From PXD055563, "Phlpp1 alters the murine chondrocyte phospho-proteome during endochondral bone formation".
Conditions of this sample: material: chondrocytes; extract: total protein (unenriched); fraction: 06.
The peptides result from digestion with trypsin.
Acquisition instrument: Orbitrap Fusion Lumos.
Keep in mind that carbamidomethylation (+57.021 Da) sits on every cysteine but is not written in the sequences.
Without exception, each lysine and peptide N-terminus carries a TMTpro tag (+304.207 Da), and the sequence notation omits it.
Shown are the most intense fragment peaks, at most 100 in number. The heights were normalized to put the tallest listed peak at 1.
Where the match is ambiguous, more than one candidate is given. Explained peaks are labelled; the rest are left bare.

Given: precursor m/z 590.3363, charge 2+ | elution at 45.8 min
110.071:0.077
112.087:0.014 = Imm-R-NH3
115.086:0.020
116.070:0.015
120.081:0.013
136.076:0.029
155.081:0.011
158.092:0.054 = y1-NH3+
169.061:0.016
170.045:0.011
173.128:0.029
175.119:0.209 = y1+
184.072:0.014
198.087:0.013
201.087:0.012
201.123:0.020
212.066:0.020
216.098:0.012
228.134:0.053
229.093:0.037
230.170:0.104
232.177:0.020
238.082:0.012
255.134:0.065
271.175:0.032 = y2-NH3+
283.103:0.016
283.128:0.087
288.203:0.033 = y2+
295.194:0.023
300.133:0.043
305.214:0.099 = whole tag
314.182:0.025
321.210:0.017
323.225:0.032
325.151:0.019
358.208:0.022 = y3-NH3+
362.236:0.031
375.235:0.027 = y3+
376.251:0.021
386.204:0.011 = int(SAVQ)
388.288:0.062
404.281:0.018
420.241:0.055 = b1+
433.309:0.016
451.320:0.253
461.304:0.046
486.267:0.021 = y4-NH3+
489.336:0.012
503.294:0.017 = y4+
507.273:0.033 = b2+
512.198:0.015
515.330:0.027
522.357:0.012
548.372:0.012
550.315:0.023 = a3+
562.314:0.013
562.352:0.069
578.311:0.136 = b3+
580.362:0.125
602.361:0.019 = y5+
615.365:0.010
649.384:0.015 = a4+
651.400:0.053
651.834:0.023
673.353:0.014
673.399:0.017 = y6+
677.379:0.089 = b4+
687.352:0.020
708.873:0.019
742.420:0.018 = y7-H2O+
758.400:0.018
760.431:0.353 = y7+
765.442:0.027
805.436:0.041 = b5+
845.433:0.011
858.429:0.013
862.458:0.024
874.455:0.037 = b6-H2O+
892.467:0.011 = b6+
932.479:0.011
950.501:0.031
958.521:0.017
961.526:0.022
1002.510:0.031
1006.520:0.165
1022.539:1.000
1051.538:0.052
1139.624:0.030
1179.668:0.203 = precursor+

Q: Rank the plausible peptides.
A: DSAVQSLR
How sure: confident

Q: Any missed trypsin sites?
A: None present.

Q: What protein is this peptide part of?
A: GPI inositol-deacylase (Pgap1, Q3UUQ7), residues 796 to 803.